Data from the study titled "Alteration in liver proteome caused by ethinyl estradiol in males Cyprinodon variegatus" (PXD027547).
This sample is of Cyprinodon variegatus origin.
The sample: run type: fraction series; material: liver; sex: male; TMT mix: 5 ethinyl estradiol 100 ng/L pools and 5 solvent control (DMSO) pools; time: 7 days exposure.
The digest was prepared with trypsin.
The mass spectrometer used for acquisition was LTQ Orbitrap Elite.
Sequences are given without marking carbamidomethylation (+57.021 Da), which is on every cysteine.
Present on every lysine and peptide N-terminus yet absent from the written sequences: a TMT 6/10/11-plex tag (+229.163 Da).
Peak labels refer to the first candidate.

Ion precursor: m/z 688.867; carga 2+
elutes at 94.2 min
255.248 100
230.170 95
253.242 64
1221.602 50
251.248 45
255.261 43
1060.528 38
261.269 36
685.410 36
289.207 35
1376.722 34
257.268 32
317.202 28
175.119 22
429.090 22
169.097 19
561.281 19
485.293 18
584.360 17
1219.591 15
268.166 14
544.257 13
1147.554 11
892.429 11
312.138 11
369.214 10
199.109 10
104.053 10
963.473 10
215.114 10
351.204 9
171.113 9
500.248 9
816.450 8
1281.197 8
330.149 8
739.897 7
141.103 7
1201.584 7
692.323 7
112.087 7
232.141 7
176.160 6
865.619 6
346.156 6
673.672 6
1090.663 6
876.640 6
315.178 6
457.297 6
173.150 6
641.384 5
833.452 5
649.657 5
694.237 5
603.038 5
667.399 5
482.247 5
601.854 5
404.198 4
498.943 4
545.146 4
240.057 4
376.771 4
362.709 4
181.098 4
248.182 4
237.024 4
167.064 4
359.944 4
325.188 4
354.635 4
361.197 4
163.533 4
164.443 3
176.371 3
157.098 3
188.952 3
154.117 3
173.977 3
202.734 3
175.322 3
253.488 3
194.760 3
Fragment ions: 175.12 = y1 +R, 232.14 = y2 +G, 561.28 = y5 +PTM, 692.32 = y6 +M, 963.47 = y9 +AVT, 482.25 = y9 2+, 1060.53 = y10 +P, 317.20 = b1 +S, 485.29 = b3 +PA, 584.36 = b4 +V, 685.41 = b5 +T, 816.45 = b6 +M, 215.11 = y2-NH3, 346.16 = y3-NH3, 544.26 = y5-NH3, 667.40 = b5-H2O, 289.21 = a1, 457.30 = a3, 1376.72 = p, 268.17 = internal-PAV, 312.14 = internal-TMP-H2O, 330.15 = internal-TMP, 369.21 = internal-PAVT, 104.05 = imm. M, 112.09 = imm. R-NH3, 230.17 = whole tag
Proposed peptide: SPAVTMPTMGR
Est. probability: 99%
Mods: only the fixed ones
Molecular formula: C55[13C]4H102N15[15N]O17S2
Theoretical neutral mass: 1375.7155 Da
Matched intensity: 41%
Bond coverage: 8 of 10
Observed mass: 1375.719 Da
Stretches of unproven order: P7-M9